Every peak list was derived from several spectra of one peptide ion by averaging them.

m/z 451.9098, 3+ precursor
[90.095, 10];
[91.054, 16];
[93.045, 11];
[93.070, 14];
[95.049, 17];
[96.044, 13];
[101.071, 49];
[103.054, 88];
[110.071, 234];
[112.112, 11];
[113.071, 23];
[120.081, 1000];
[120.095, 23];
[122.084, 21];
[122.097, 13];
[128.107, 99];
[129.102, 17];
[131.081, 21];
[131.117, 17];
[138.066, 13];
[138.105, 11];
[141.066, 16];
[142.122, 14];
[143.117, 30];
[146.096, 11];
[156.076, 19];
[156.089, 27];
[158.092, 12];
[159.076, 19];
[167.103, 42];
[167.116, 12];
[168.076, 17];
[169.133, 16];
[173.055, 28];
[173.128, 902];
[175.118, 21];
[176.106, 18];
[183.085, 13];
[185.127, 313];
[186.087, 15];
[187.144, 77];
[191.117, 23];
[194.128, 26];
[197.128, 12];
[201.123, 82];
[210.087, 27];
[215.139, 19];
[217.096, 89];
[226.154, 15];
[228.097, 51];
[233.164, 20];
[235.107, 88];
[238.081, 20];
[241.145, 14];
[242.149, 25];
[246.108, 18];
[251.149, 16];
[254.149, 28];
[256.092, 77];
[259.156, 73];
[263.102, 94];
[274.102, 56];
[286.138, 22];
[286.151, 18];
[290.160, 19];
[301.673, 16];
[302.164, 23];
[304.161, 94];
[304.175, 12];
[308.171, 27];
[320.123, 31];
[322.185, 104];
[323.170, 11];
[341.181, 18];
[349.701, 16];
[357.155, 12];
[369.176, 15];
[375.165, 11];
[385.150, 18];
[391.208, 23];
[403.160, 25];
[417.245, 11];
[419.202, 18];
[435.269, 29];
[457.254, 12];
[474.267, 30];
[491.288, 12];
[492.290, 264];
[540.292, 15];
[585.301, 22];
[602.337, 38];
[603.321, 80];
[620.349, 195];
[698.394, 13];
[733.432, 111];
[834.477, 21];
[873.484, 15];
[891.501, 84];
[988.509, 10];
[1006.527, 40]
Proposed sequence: SLFDGTLQGIHR[Label:13C(6)15N(4)] (0.99)
Modified residues: a heavy SILAC label on R12 | Chemical formula: C53[13C]6H94N14[15N]4O18 | Calculated mass: 1352.7076 Da | Share of listed intensity explained: 74% | Residues the ladder does not order: S1-L2
Matched peaks:
185.127 y1
322.185 y2
435.269 y3
492.290 y4
620.349 y5
733.432 y6
834.477 y7
891.501 y8
1006.527 y9
201.123 b2
585.301 b11^2
167.116 y1-H2O
304.175 y2-H2O
603.321 y5-NH3
302.164 y5-NH3^2
873.484 y8-H2O
988.509 y9-H2O
173.128 a2
131.081 internal-GT-CO
141.066 internal-GT-H2O
158.092 internal-QG-CO
159.076 internal-GT
173.055 internal-DG
186.087 internal-QG
187.144 internal-TL-CO
197.128 internal-TL-H2O
215.139 internal-TL
235.107 internal-FD-CO
242.149 internal-LQ
251.149 internal-IH
256.092 internal-DGT-H2O
263.102 internal-FD
274.102 internal-DGT
308.171 internal-GIH
320.123 internal-FDG
101.071 immonium Q
110.071 immonium H
120.081 immonium F

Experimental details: Material from Escherichia coli was analysed. For these spectra the fragmentation method was HCD.